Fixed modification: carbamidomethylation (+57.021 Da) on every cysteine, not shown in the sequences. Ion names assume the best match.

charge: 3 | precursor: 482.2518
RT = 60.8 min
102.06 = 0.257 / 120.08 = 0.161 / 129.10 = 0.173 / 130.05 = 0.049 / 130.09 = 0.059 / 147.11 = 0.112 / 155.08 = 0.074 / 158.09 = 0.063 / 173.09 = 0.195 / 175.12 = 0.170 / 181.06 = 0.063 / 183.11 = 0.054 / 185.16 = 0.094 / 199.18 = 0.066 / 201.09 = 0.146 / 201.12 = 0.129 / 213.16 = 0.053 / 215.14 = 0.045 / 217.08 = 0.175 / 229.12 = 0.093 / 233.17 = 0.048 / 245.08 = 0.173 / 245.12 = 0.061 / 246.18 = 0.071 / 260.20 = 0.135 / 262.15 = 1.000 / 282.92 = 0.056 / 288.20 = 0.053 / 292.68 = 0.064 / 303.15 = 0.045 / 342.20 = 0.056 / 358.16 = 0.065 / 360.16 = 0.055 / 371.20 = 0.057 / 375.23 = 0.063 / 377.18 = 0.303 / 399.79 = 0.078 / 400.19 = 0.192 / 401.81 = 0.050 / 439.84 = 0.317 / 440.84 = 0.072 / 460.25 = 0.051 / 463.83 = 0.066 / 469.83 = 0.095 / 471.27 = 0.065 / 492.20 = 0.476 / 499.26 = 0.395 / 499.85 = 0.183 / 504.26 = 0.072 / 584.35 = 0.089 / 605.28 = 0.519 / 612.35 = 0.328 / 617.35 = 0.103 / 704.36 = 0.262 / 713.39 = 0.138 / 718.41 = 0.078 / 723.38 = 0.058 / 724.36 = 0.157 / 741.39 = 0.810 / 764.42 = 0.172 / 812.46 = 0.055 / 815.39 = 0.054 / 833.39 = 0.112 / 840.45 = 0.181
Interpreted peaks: 175.12: y1, 262.15: y2, 377.18: y3, 492.20: y4, 605.28: y5, 303.15: y5 2+, 704.36: y6, 833.39: y7, 400.19: b3, 499.26: b4, 612.35: b5, 741.39: b6, 371.20: b6 2+, 840.45: b7, 158.09: y1-NH3, 245.12: y2-NH3, 360.16: y3-NH3, 815.39: y7-H2O, 723.38: b6-H2O, 724.36: b6-NH3, 471.27: a4, 584.35: a5, 713.39: a6, 812.46: a7, 185.16: internal VL-CO, 201.12: internal EV-CO, 213.16: internal VL, 229.12: internal EV, 342.20: internal VLE, 102.06: imm(E)
Peptide: QRDVLEVLDDSR, secure
Monoisotopic mass: 1443.7318 Da
Precursor error: +1.2 ppm
Intensity explained: 65%
Bond coverage: 9 of 11
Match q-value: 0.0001
Taxon: Homo sapiens
Neutral mass: 1443.734 Da
Order taken from the database: Q1-D3

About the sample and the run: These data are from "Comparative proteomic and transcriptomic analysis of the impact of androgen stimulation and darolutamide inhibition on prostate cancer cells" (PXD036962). Sample source (organism): Homo sapiens. Conditions of this sample: strain: VCaP; material: prostate cancer cell line. The digestion used trypsin. Acquisition: HCD on Q Exactive Plus.